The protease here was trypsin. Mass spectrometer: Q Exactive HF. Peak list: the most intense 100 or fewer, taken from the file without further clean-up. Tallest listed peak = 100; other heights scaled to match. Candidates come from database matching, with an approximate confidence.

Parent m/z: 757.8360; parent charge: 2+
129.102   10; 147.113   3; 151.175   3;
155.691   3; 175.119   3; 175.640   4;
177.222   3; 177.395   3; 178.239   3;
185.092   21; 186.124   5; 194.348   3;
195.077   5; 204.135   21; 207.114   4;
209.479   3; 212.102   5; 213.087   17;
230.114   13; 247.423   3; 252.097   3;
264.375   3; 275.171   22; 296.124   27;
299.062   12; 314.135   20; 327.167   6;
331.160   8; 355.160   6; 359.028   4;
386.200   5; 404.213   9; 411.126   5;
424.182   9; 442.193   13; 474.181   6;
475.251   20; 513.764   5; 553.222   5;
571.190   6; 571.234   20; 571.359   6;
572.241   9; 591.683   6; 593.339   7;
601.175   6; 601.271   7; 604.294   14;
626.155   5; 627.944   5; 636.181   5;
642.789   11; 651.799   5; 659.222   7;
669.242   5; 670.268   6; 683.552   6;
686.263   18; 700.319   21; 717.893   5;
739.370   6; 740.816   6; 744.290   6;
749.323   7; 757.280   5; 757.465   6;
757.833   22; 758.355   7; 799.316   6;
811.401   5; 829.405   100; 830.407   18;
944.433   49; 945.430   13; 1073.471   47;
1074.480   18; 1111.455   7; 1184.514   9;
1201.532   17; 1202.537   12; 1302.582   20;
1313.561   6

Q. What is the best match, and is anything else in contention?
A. DPTQEDPQEAEAGK
Confidence: 99%
Competing matches: none found

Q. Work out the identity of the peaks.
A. 129.102 y1-H2O, 147.113 y1, 185.092 a2, 186.124 y2-H2O, 195.077 b2-H2O, 204.135 y2, 212.102 int TQ-H2O, 213.087 b2, 230.114 int TQ, 275.171 y3, 296.124 b3-H2O, 314.135 b3, 327.167 int PTQ, 355.160 int PQE, 386.200 y4-H2O, 404.213 y4, 424.182 b4-H2O, 442.193 b4, 474.181 int TQED, 475.251 y5, 553.222 b5-H2O, 571.234 b5, 572.241 b5 13C, 601.271 y11++, 604.294 y6, 642.789 y12-H2O++, 651.799 y12++, 669.242 b6-NH3, 686.263 b6, 700.319 y13++, 749.323 parent-NH3++, 757.833 parent++, 811.401 y8-H2O, 829.405 y8, 830.407 y8 13C, 944.433 y9, 945.430 y9 13C, 1073.471 y10, 1074.480 y10 13C, 1111.455 b10, 1184.514 y11-NH3, 1201.532 y11, 1202.537 y11 13C, 1302.582 y12